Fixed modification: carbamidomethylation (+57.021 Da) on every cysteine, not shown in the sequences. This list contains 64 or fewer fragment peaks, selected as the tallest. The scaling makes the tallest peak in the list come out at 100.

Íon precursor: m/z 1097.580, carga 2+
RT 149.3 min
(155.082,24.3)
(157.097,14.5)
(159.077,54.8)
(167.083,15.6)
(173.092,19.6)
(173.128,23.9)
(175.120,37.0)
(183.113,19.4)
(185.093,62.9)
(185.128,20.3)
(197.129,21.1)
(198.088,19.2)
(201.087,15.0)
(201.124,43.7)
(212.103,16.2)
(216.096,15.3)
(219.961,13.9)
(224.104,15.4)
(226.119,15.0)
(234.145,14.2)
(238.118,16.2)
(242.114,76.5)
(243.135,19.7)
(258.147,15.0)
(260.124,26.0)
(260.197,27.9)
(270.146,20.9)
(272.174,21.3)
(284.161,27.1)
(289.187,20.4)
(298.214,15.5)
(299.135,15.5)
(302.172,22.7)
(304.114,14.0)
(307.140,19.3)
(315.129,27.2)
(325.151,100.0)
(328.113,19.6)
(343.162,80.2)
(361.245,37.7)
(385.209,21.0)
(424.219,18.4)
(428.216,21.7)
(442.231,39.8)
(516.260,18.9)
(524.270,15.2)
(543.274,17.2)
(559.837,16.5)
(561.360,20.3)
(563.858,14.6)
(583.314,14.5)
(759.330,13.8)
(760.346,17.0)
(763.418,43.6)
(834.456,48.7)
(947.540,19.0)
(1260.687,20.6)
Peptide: SATTVTGTTNEALLASDTVTLK
P(correct): 0.90
Modifications: none | Molecular formula: C92H160N24O37 | Theoretical neutral mass: 2193.1376 Da | Bond coverage: 8 of 21 | Specificity: one end was not made by the enzyme
Labelled peaks: 159.077 b2, 242.114 b3-H2O, 258.147 internal VTG, 260.124 b3, 260.197 y2, 284.161 internal TTV-H2O, 298.214 internal ALL, 302.172 internal TTV, 304.114 internal SDT, 315.129 internal NEA, 343.162 b4-H2O, 361.245 y3, 428.216 internal NEAL, 442.231 b5-H2O, 543.274 b6-H2O, 561.360 y5, 763.418 y7, 834.456 y8, 947.540 y9

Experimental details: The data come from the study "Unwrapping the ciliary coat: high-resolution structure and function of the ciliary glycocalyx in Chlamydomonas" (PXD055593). Species of origin: Chlamydomonas reinhardtii. Sample conditions: strain: M32; genotype: wild type; material: isolated cilia. Digestion: trypsin. Fragmentation: HCD; instrument: Q Exactive HF.